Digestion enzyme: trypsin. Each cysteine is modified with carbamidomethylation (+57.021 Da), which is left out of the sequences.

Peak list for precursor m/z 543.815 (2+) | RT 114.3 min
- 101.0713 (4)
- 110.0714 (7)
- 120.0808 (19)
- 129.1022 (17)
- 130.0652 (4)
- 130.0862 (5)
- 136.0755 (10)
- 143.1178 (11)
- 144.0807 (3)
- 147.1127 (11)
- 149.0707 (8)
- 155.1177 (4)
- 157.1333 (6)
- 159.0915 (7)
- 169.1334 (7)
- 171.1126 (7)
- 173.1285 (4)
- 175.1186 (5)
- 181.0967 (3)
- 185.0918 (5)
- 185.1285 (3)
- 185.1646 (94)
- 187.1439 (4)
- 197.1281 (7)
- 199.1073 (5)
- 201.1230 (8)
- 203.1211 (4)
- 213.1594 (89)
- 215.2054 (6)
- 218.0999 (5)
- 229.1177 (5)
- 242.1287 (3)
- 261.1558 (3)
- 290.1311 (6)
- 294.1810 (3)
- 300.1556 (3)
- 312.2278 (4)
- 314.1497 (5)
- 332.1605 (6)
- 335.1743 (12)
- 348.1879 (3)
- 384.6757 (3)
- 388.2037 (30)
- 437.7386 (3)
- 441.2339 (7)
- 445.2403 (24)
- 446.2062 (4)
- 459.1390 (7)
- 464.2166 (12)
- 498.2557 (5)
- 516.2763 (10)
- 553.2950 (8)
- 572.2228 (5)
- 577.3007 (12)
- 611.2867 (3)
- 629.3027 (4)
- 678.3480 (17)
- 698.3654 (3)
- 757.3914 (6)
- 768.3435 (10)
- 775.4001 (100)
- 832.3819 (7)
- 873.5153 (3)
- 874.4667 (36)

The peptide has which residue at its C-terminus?
Lysine, symbol K.

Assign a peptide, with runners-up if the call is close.
1) VIVPTLEGMK (high)

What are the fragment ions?
y_1 (147.1127); y_3 (335.1743); y_4 (464.2166); y_5 (577.3007); y_6 (678.3480); y_7 (775.4001); y_7 2+ (388.2037); y_8 (874.4667); y_8 2+ (437.7386); b_2 (213.1594); b_3 (312.2278); y_1-H2O (129.1022); y_1-NH3 (130.0862); y_4-H2O (446.2062); y_7-H2O (757.3914); a_2 (185.1646); internal VP-CO (169.1334); internal PT-CO (171.1126); internal PT-H2O (181.0967); internal VP (197.1281); internal PT (199.1073); internal LEG (300.1556); internal PTLE (441.2339); internal PTLEG (498.2557)